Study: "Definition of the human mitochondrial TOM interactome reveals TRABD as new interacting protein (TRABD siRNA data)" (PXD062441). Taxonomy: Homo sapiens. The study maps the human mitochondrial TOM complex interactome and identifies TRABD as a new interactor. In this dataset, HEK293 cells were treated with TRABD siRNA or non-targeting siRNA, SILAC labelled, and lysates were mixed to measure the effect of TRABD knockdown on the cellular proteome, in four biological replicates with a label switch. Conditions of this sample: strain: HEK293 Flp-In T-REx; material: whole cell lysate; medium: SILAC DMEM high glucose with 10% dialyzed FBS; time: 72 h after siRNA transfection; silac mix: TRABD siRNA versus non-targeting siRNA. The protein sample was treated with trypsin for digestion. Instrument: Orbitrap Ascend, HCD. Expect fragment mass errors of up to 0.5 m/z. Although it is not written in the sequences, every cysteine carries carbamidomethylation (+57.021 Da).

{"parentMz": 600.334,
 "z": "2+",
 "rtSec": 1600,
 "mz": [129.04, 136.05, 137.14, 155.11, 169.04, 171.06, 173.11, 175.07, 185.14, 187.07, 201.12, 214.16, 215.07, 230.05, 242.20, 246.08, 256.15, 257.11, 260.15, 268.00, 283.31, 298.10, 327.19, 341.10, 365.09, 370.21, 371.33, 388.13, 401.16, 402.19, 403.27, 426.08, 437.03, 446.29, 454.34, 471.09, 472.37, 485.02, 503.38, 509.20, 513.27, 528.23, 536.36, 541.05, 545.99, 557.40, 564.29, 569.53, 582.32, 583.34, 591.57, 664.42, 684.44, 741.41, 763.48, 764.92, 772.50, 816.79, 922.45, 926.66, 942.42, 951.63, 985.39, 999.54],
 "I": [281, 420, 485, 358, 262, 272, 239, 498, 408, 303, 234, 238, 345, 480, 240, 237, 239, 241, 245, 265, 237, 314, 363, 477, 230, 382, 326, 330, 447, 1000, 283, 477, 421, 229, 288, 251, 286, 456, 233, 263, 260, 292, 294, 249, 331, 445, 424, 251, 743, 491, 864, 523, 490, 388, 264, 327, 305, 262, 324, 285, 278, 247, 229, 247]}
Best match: DVLAHQVPNAK(+8) (prob. 0.75) or none of these (prob. 0.25)
Labelled peaks:
155.11  y1
664.42  y6
401.16  y7²⁺
215.07  b2
763.48  b7
137.14  y1-H2O
187.07  a2
536.36  y5 or b5
591.57  parent-H2O²⁺